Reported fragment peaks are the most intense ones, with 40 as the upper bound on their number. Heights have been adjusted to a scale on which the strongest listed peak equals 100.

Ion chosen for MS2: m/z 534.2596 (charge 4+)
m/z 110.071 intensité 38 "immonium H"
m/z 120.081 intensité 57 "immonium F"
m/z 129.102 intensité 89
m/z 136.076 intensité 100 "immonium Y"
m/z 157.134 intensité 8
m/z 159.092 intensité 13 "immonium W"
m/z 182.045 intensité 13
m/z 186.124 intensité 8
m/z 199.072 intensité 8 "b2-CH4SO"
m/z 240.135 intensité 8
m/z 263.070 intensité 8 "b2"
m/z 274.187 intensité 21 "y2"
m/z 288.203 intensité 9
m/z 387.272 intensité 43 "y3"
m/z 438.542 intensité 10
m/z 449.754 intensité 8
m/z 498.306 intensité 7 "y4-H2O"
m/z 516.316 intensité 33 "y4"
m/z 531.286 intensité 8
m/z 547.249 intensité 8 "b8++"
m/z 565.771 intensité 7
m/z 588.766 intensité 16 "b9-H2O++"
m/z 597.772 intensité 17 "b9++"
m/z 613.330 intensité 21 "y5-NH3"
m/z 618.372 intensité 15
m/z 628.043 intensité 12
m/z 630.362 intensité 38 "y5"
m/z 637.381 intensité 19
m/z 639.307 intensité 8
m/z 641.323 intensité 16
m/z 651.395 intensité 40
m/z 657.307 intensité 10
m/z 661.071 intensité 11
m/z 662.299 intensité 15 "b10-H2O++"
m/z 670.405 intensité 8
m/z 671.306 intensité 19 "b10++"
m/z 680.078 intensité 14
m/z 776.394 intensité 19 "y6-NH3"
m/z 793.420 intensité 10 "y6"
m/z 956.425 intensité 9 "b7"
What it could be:
1. DM(ox)EKIWHHTFYNELRV, 0.99
Molecular formula: C97H140N26O27S | Theoretical neutral mass: 2133.0102 Da | Intensity explained: 61% | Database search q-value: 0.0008 | Neutral mass: 2133.009 Da | Stretches of unproven order: D1-M2, E3-H7, R15-V16

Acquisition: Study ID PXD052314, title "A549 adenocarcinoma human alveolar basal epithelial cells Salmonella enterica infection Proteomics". Organisms in this study: Escherichia coli and Homo sapiens. Recorded for this sample: strain: A549; material: cells. No protease step here; the peptides were measured undigested. Acquisition: HCD on Orbitrap Exploris 480.